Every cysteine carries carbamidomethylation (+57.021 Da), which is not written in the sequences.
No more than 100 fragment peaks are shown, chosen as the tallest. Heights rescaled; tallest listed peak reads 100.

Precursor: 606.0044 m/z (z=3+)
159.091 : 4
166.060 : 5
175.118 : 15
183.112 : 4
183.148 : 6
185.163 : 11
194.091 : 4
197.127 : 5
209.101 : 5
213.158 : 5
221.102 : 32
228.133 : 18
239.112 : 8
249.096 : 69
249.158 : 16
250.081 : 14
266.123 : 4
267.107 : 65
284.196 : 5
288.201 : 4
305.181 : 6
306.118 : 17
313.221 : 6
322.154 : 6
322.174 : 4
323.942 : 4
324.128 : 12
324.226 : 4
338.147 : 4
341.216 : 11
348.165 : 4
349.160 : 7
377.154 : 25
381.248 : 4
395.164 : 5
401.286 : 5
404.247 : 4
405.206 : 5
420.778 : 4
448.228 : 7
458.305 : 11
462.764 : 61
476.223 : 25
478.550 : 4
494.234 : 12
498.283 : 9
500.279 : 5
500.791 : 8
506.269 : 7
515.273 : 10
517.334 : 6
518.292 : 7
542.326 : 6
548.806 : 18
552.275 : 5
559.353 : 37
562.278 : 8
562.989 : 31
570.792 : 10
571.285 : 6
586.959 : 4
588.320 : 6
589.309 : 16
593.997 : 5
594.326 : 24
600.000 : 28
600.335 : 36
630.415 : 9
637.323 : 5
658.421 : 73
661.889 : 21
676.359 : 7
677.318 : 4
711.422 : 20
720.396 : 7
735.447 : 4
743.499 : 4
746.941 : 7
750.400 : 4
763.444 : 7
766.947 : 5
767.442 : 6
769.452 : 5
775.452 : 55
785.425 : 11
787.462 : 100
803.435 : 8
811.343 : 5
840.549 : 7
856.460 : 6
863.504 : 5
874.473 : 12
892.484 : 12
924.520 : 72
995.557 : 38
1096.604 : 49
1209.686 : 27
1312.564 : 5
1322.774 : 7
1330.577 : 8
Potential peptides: {"EHGAVILTAHEVTGLIR": "99%"}
Modified residues: none
Molecular formula: C80H134N24O24
Theoretical neutral mass: 1815.0003 Da
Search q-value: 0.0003
Fragment assignments:
| m/z | ion |
|---|---|
| 175.12 | y1 |
| 185.16 | internal-VI-CO |
| 209.10 | internal-AH |
| 213.16 | internal-VI |
| 228.13 | internal-GAV |
| 239.11 | a2 |
| 249.10 | b2-H2O |
| 266.12 | internal-HGA |
| 267.11 | b2 |
| 284.20 | internal-AVI |
| 288.20 | y2 |
| 306.12 | b3-H2O |
| 324.13 | b3 |
| 338.15 | internal-AHE |
| 341.22 | internal-GAVI |
| 377.15 | b4-H2O |
| 395.16 | b4 |
| 401.29 | y3 |
| 458.31 | y4 |
| 462.76 | y8++ |
| 476.22 | b5-H2O |
| 494.23 | b5 |
| 498.28 | y9++ |
| 506.27 | b10-H2O++ |
| 515.27 | b10++ |
| 542.33 | y5-NH3 |
| 548.81 | y10++ |
| 559.35 | y5 |
| 562.99 | y16+++ |
| 570.79 | b11-H2O++ |
| 589.31 | b6-H2O |
| 600.00 | precursor-H2O+++ |
| 600.34 | precursor-H2O+++ isotope |
| 658.42 | y6 |
| 661.89 | y12++ |
| 711.42 | y13++ |
| 720.40 | b7 |
| 746.94 | y14++ |
| 769.45 | y7-H2O |
| 775.45 | y15++ |
| 787.46 | y7 |
| 803.44 | b8-H2O |
| 874.47 | b9-H2O |
| 892.48 | b9 |
| 924.52 | y8 |
| 995.56 | y9 |
| 1096.60 | y10 |
| 1209.69 | y11 |
| 1322.77 | y12 |

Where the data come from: Enzymatic digestion was performed using trypsin. Acquired on Orbitrap Fusion Lumos with HCD.